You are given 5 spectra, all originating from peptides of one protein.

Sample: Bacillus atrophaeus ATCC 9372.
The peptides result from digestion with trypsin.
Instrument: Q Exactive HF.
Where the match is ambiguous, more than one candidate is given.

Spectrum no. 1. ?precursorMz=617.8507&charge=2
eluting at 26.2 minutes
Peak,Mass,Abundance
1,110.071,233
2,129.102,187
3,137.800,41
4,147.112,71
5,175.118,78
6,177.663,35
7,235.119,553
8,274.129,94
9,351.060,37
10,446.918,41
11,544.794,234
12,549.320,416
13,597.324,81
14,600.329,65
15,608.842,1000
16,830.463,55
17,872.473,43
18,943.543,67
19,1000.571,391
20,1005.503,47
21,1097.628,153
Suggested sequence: HPGIVERVEAK - very strong
Marked peaks: 110.071 (H immonium); 129.102 (y1-H2O); 147.112 (y1); 235.119 (b2); 274.129 (b3-H2O); 544.794 (b10^2+); 549.320 (y10^2+); 608.842 (prec-H2O^2+); 830.463 (y7); 943.543 (y8); 1000.571 (y9); 1097.628 (y10)

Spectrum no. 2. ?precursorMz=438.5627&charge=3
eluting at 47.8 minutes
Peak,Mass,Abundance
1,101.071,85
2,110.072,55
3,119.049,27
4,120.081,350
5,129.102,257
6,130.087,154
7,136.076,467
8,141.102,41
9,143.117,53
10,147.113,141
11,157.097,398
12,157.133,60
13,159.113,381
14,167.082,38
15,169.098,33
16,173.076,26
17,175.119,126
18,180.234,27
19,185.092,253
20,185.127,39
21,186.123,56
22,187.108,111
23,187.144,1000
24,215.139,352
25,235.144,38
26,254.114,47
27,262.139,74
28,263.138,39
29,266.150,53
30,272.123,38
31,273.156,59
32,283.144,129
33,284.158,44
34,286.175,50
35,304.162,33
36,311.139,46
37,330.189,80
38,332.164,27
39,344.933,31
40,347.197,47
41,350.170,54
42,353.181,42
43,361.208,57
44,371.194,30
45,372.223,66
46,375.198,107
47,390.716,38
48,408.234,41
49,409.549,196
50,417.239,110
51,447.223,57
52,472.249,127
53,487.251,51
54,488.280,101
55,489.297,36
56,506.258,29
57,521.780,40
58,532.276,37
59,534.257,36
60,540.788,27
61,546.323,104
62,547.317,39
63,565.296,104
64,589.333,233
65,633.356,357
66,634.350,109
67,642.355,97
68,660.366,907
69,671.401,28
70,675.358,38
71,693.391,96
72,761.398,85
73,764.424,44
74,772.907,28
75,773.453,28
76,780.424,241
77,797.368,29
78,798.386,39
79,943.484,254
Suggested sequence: SPSVYFSGKVDK - very strong
Marked peaks: 120.081 (F immonium); 129.102 (y1-H2O); 130.087 (y1-NH3); 136.076 (Y immonium); 147.113 (y1); 157.097 (a2); 167.082 (b2-H2O); 185.092 (b2); 254.114 (b3-H2O); 262.139 (y2); 266.150 (PSV-H2O internal); 272.123 (b3); 273.156 (SGK internal); 284.158 (PSV internal); 350.170 (SVY internal); 353.181 (b4-H2O); 361.208 (y3); 371.194 (b4); 372.223 (SGKV internal); 390.716 (y7^2+); 409.549 (y11^3+); 447.223 (PSVY internal); 472.249 (y8^2+); 489.297 (y4); 506.258 (a5); 521.780 (y9^2+); 534.257 (b5); 546.323 (y5); 565.296 (y10^2+); 633.356 (y6); 780.424 (y7); 943.484 (y8)
Another precursor seems to contribute: TLATLAER, 2+, precursor 437.75. Ions: 175.119 (y1); 215.139 (b2); 286.175 (b3); 304.162 (y2); 375.198 (y3); 488.280 (y4); 589.333 (y5); 660.366 (y6); 773.453 (y7)

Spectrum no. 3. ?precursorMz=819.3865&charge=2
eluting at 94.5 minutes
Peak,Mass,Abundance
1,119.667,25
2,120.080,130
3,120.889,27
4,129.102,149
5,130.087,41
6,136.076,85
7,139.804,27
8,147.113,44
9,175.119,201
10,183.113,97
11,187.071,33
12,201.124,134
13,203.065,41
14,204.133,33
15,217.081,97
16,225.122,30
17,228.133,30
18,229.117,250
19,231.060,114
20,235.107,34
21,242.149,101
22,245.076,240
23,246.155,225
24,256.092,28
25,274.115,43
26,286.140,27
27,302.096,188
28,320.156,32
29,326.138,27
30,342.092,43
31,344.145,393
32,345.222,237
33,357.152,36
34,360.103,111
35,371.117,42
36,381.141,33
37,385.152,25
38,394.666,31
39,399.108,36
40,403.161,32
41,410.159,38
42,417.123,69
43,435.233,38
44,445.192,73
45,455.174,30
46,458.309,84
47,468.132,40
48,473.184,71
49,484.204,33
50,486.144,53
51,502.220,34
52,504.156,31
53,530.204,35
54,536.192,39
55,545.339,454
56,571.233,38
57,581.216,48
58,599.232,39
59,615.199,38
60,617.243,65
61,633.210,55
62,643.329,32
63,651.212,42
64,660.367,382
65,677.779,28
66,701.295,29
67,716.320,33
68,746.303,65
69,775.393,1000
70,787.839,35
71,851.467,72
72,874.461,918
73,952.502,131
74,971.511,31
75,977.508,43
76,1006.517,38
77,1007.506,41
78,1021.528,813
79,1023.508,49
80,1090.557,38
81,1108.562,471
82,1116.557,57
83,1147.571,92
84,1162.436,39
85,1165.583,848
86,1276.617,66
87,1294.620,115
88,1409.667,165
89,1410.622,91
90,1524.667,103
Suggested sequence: LDDEGSFVDDSIVAR - very strong
Marked peaks: 120.080 (F immonium); 175.119 (y1); 187.071 (EG internal); 201.124 (a2); 203.065 (DS internal); 217.081 (DE-CO internal); 229.117 (b2); 231.060 (DD internal); 235.107 (SF internal); 245.076 (DE internal); 246.155 (y2); 302.096 (DEG internal); 326.138 (b3-H2O); 342.092 (DDE-H2O internal); 344.145 (b3); 345.222 (y3); 360.103 (DDE internal); 417.123 (DDEG internal); 445.192 (a4); 455.174 (b4-H2O); 458.309 (y4); 473.184 (b4); 530.204 (b5); 545.339 (y5); 599.232 (b6-H2O); 617.243 (b6); 643.329 (y6-NH3); 660.367 (y6); 746.303 (b7-H2O); 775.393 (y7); 874.461 (y8); 1021.528 (y9); 1090.557 (y10-H2O); 1108.562 (y10); 1147.571 (y11-H2O); 1162.436 (b11-H2O); 1165.583 (y11); 1276.617 (y12-H2O); 1294.620 (y12); 1409.667 (y13); 1524.667 (y14)

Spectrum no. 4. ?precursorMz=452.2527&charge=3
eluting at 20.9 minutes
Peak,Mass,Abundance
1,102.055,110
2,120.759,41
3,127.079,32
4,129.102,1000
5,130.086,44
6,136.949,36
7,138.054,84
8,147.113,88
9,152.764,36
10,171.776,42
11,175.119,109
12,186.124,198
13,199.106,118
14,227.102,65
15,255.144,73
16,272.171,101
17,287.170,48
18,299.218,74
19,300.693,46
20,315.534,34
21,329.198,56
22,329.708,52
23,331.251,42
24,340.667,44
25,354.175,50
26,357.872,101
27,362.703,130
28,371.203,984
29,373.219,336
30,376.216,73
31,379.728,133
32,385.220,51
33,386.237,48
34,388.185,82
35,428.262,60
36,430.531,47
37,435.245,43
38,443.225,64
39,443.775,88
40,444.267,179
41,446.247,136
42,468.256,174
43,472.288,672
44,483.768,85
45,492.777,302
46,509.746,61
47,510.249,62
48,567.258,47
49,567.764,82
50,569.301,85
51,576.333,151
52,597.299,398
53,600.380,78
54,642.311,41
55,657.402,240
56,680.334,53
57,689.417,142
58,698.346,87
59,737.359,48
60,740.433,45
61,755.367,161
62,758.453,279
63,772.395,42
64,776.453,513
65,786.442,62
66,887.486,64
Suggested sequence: RVDPETGKVTPR - very strong
Marked peaks: 102.055 (E immonium); 175.119 (y1); 186.124 (GK internal); 199.106 (TP internal); 227.102 (PE internal); 255.144 (y2-NH3); 272.171 (y2); 287.170 (TGK internal); 300.693 (y5^2+); 340.667 (b6-H2O^2+); 354.175 (b3-NH3); 371.203 (b3); 373.219 (y3); 379.728 (y7^2+); 386.237 (TGKV internal); 435.245 (y8-H2O^2+); 446.247 (prec-H2O^3+); 468.256 (b4); 472.288 (y4); 483.768 (y9-H2O^2+); 492.777 (y9^2+); 569.301 (a5); 597.299 (b5); 600.380 (y5); 657.402 (y6); 680.334 (b6-H2O); 698.346 (b6); 737.359 (b7-H2O); 740.433 (y7-H2O); 755.367 (b7); 758.453 (y7); 887.486 (y8)

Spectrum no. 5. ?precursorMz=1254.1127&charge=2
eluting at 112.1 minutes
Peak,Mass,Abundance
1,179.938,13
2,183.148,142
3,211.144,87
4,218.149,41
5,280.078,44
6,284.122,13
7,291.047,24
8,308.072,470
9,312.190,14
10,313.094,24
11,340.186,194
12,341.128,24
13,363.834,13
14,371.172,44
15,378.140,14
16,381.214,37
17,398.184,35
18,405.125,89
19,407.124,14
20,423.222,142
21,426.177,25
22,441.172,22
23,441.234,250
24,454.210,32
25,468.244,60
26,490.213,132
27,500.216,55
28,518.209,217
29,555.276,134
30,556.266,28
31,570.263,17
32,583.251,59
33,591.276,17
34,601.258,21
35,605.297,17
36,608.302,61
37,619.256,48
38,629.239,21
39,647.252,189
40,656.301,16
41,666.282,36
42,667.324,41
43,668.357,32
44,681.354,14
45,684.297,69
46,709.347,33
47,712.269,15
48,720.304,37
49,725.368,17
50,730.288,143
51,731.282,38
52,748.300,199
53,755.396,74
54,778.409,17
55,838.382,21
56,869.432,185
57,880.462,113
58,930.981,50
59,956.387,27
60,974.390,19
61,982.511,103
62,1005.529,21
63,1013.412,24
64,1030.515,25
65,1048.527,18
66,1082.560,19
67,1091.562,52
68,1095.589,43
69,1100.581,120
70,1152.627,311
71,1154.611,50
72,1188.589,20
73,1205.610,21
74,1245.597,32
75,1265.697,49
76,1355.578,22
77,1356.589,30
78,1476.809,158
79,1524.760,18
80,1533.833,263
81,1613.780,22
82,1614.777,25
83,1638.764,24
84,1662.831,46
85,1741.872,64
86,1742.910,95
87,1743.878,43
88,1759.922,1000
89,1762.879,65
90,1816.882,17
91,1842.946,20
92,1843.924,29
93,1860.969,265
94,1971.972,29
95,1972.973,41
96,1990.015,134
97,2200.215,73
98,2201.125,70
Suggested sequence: M[+15.9949]C[+57.0215]PIETPEGPNIGLINSLSSYAK - very strong
Marked peaks: 183.148 (PI-CO internal); 211.144 (PI internal); 218.149 (y2); 280.078 (a2); 284.122 (PEG internal); 308.072 (b2); 340.186 (PIE internal); 341.128 (b3-CH4SO); 371.172 (C[+57.0215]PI internal); 381.214 (y3); 405.125 (b3); 441.234 (PIET internal); 454.210 (b4-CH4SO); 468.244 (y4); 490.213 (a4); 500.216 (C[+57.0215]PIE internal); 518.209 (b4); 555.276 (y5); 583.251 (b5-CH4SO); 608.302 (PEGPNI internal); 619.256 (a5); 629.239 (b5-H2O); 647.252 (b5); 667.324 (PIETPE internal); 668.357 (y6); 684.297 (b6-CH4SO); 720.304 (a6); 730.288 (b6-H2O); 748.300 (b6); 755.396 (y7); 869.432 (y8); 880.462 (y17^2+); 930.981 (y18^2+); 956.387 (b8-H2O); 974.390 (b8); 982.511 (y9); 1013.412 (b9-H2O); 1091.562 (y21-H2O^2+); 1095.589 (y10); 1100.581 (y21^2+); 1152.627 (y11); 1245.597 (prec-NH3^2+); 1265.697 (y12); 1355.578 (b12); 1356.589 (b12 13C); 1476.809 (y14); 1533.833 (y15); 1638.764 (b15); 1742.910 (y17-NH3); 1759.922 (y17); 1842.946 (y18-H2O); 1843.924 (y18-NH3); 1860.969 (y18); 1971.972 (y19-H2O); 1972.973 (y19-NH3); 1990.015 (y19)

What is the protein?
DNA-directed RNA polymerase subunit beta (rpoB, A0ABM5M3Q1).

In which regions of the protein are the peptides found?
SPSVYFSGKVDK (141-152), MCPIETPEGPNIGLINSLSSYAK (514-536), RVDPETGKVTPR (549-560), LDDEGSFVDDSIVAR (581-595), HPGIVERVEAK (678-688).

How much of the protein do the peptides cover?
Sequence coverage is 6% (73 of 1194 residues).